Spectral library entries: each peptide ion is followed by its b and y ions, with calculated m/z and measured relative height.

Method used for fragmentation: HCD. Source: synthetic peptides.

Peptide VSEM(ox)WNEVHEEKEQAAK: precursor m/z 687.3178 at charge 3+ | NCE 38
147.1128	61	y1
187.1077	43	b2
218.1499	46	y2
289.1870	43	y3
316.1503	13	b3
417.2456	33	y4
463.1857	5	b4
535.2673	65	y9 2+
546.2882	31	y5
584.8015	27	y10 2+
649.3228	16	y11 2+
674.3832	35	y6
706.3442	46	y12 2+
799.3839	51	y13 2+
803.4258	43	y7
872.9016	25	y14 2+
932.4683	71	y8
980.9389	10	y16 2+
1069.5272	100	y9
1168.5957	21	y10
1297.6383	15	y11
1411.6812	11	y12

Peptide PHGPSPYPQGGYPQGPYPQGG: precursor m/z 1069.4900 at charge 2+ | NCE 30
235.1190	6	b2
261.1194	9	y3
292.1404	1	b3
358.1721	100	y4
476.2252	5	b5
521.2354	5	y5
618.2882	8	y6
619.7831	3	b12 2+
675.3097	14	y7
732.3387	2	b14 2+
736.3413	19	b7
760.8495	5	b15 2+
803.3682	1	y8
809.3759	2	b16 2+
890.9075	5	b17 2+
900.4210	26	y9
961.4526	6	b9
1003.4632	2	b19 2+
1018.4741	5	b10
1063.4844	2	y10
1075.4956	5	b11
1238.5588	33	b12
1335.6117	2	b13
1402.6385	4	y14
1463.6703	11	b14
1520.6917	6	b15
1780.8077	7	b17

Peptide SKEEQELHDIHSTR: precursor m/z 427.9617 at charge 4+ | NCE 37
175.1190	31	y1
216.1343	20	b2
250.6324	54	y4 2+
276.1666	16	y2
289.1473	7	y7 3+
307.1745	18	y5 2+
326.8420	2	y8 3+
345.1768	13	b3
363.1987	100	y3
364.6879	11	y6 2+
433.2174	75	y7 2+
449.5493	2	b11 3+
474.2195	5	b4
489.7594	10	y8 2+
491.2354	9	b8 2+
500.2576	61	y4
548.7489	5	b9 2+
554.2807	4	y9 2+
602.2780	4	b5
613.3416	45	y5
618.3100	1	y10 2+
673.8204	2	b11 2+
682.8313	1	y11 2+
728.3686	53	y6
731.3206	3	b6
844.4047	1	b7
865.4275	11	y7
978.5115	2	y8

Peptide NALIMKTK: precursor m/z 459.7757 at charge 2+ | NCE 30
147.1128	16	y1
186.0873	64	b2
248.1605	18	y2
299.1714	47	b3
367.2357	7	y6 2+
376.2554	20	y3
402.7542	9	y7 2+
412.2554	9	b4
507.2959	57	y4
620.3800	100	y5
733.4641	80	y6
804.5012	13	y7

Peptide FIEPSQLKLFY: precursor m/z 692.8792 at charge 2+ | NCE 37
182.0812	43	y1
261.1598	100	b2
329.1496	34	y2
390.2024	10	b3
498.2816	8	y8 2+
570.3286	31	y4
683.4127	12	y5
811.4713	4	y6
898.5033	9	y7
943.5247	7	b8
995.5560	12	y8
1056.6088	5	b9
1124.5986	3	y9

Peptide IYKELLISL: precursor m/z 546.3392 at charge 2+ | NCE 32
132.1019	45	y1
219.1339	100	y2
277.1547	6	b2
332.2180	4	y3
380.7338	1	b6 2+
405.2496	4	b3
480.7919	2	b8 2+
534.2922	16	b4
647.3763	32	b5
760.4603	60	b6
815.5237	14	y7
873.5444	14	b7
978.5870	6	y8

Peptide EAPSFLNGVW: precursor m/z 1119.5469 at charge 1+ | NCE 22
475.2299	4	y4
532.2402	5	b5
588.3140	11	y5
645.3243	17	b6
759.3672	9	b7
816.3887	11	b8
915.4570	100	b9
919.4672	69	y8

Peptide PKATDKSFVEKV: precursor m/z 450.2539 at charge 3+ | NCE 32
118.0863	45	y1
226.1550	78	b2
246.1812	100	y2
297.1921	27	b3
311.1840	9	y5 2+
321.1845	27	b6 2+
364.7005	23	b7 2+
375.2238	50	y3
398.2398	8	b4
418.7475	9	y7 2+
438.2347	18	b8 2+
474.2922	61	y4
476.2609	8	y8 2+
487.7689	16	b9 2+
513.2667	51	b5
526.7848	17	y9 2+
552.2902	12	b10 2+
562.3033	61	y10 2+
616.3377	14	b11 2+
621.3607	39	y5
626.3508	53	y11 2+
641.3617	25	b6
708.3926	36	y6
728.3937	6	b7
836.4876	7	y7
875.4622	3	b8
951.5146	11	y8
974.5306	7	b9
1052.5623	6	y9
1103.5731	7	b10
1123.5994	5	y10

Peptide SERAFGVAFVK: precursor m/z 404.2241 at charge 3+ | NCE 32
147.1128	39	y1
187.0951	4	b3 2+
197.1284	2	y3 2+
217.0819	4	b2
232.6470	4	y4 2+
246.1812	46	y2
373.1830	25	b3
393.2496	28	y3
444.2201	18	b4
464.2867	68	y4
497.7953	7	y9 2+
562.3166	4	y10 2+
591.2885	11	b5
620.3766	13	y6
648.3100	100	b6
747.3784	14	b7
767.4450	2	y7
818.4155	5	b8
965.4839	2	b9

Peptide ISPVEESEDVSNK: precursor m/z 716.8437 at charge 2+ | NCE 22
201.1234	4	b2
348.1878	2	y3
397.2445	2	b4
526.2871	1	b5
616.7857	100	y11 2+
655.3297	1	b6
660.3017	9	y12 2+
778.3577	2	y7
907.4003	2	y8
1036.4429	4	y9
1232.5641	4	y11

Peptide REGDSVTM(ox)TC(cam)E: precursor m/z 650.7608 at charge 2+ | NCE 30
148.0604	17	y1
286.1510	5	b2
308.0911	100	y2
409.1388	58	y3
446.6951	7	b8 2+
458.1994	18	b4
497.2189	21	b9 2+
545.2314	22	b5
556.1741	12	y4
644.2998	88	b6
657.2219	13	y5
745.3475	61	b7
892.3829	79	b8
993.4306	60	b9
1153.4612	9	b10